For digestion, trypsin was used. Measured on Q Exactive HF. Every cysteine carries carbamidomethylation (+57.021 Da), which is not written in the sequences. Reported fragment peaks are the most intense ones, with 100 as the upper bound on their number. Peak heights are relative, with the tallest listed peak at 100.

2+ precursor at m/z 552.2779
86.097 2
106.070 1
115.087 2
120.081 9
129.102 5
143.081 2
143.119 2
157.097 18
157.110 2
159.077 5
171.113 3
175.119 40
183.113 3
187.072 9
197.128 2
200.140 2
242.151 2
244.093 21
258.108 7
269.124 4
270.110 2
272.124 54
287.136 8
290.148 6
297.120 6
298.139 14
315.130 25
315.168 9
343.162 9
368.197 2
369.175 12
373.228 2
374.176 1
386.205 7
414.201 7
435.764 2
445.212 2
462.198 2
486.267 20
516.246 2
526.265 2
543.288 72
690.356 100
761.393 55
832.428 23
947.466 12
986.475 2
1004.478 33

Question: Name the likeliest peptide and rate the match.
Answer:
1. VGDAAFGPVDR | 0.99

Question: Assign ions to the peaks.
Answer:
115.087 → int AA-CO
120.081 → immonium F
129.102 → a2
143.081 → int AA
157.097 → b2
157.110 → y1-H2O
159.077 → int DA-CO
175.119 → y1
187.072 → int DA
197.128 → int PV
244.093 → int GDA
258.108 → int DAA
272.124 → b3
290.148 → y2
315.130 → int GDAA
315.168 → a4
343.162 → b4
369.175 → int GPVD
386.205 → a5
414.201 → b5
486.267 → y4
526.265 → y5-NH3
543.288 → y5
690.356 → y6
761.393 → y7
832.428 → y8
947.466 → y9
986.475 → y10-H2O
1004.478 → y10

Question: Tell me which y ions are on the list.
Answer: y1, y2, y4, y5, y6, y7, y8, y9 and y10.

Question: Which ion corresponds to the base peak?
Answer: For m/z 690.356, the assignment is y6: the last 6 residues (FGPVDR), charge 1+.